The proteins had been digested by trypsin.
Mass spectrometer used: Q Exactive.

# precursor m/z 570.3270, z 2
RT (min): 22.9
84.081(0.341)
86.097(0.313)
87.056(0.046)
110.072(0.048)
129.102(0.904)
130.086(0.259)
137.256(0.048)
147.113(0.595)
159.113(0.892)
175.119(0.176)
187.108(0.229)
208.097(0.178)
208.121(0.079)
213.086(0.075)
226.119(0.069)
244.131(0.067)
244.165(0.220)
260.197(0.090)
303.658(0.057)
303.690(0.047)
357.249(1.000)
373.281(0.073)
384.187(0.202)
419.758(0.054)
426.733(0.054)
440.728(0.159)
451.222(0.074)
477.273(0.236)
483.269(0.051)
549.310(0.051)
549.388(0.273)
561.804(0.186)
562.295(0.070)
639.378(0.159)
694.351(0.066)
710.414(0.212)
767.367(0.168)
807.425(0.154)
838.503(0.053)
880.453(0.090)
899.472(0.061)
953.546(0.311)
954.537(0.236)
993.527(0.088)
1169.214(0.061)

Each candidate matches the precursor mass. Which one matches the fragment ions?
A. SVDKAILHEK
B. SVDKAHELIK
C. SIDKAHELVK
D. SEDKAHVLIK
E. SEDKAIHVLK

B, sequence SVDKAHELIK.

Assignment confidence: 99%
Annotated peaks: 129.10: y1-H2O | 159.11: a2 | 147.11: y1 | 84.08: imm. K-NH3 | 86.10: imm. L/I | 953.55: y8 | 130.09: y1-NH3 | 477.27: y8^2+ | 187.11: b2 | 710.41: y6 | 384.19: b7^2+ | 561.80: parent-NH3^2+ | 767.37: b7 | 440.73: b8^2+ | 639.38: y5 | 260.20: y2 | 880.45: b8 | 993.53: b9 | 373.28: y3 | 244.13: int(DK) | 419.76: y7^2+ | 838.50: y7 | 110.07: imm. H